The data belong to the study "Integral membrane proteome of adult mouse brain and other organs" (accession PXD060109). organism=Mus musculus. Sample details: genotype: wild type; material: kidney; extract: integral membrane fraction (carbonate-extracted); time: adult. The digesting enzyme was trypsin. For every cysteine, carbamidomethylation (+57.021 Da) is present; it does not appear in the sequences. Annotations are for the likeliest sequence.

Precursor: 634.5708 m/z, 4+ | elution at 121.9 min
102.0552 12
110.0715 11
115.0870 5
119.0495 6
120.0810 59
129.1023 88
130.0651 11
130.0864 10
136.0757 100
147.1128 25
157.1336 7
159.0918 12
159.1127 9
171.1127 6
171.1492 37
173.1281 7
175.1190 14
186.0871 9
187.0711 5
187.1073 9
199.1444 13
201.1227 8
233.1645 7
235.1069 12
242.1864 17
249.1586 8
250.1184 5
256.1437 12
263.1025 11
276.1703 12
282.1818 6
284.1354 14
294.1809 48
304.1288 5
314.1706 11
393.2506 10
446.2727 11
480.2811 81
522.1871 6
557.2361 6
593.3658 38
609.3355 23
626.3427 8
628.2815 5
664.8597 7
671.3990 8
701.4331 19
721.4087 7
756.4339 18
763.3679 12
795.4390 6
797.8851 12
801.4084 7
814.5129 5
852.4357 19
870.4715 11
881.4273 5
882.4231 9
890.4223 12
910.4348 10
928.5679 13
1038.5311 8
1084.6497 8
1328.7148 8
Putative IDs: unknown
Measured neutral mass: 2534.254 Da